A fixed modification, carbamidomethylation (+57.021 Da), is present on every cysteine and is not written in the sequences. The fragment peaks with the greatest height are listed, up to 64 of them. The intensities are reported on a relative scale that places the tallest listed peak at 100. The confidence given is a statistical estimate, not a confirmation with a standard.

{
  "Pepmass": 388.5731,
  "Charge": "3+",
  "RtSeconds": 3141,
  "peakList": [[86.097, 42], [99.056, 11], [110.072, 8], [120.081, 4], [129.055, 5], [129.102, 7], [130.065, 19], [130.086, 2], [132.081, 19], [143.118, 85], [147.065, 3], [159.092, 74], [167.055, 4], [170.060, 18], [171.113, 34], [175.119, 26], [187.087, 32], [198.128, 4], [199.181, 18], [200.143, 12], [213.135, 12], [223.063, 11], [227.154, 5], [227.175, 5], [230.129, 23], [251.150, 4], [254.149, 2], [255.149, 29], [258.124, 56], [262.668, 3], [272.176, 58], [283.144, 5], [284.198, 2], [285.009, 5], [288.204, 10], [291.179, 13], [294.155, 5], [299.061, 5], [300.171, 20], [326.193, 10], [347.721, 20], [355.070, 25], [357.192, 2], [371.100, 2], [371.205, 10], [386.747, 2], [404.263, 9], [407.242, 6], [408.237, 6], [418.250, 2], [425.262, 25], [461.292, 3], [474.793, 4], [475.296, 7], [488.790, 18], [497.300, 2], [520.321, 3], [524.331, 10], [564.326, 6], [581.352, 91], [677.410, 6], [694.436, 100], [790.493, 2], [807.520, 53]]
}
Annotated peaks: 175.12 (y1 +R), 288.20 (y2 +L), 425.26 (y3 +H), 213.14 (y3 2+), 524.33 (y4 +V), 262.67 (y4 2+), 581.35 (y5 +G), 291.18 (y5 2+), 694.44 (y6 +L), 347.72 (y6 2+), 807.52 (y7 +L), 404.26 (y7 2+), 497.30 (y8 2+ +W), 171.11 (b2 +VA), 357.19 (b3 +W), 408.24 (y3-NH3), 564.33 (y5-NH3), 677.41 (y6-NH3), 790.49 (y7-NH3), 488.79 (y8-NH3 2+), 143.12 (a2), 199.18 (internal-LL-CO), 227.18 (internal-LL), 230.13 (internal-AW-CO), 251.15 (internal-HL), 258.12 (internal-AW), 272.18 (internal-WL-CO), 284.20 (internal-LLG), 294.16 (internal-GVH), 300.17 (internal-WL), 371.21 (internal-AWL), 407.24 (internal-LGVH), 86.10 (imm(L/I)), 110.07 (imm(H)), 159.09 (imm(W))
Candidate sequences:
1. VAWLLGVHLR: firm
Modified residues: none | Theoretical neutral mass: 1162.6975 Da | Bonds covered: 8 of 9 | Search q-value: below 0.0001

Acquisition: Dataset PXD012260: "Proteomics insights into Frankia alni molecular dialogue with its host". The specimen is from Frankia alni ACN14a. Conditions of this sample: strain: ACN14a. Protease: trypsin. Source instrument: Q Exactive.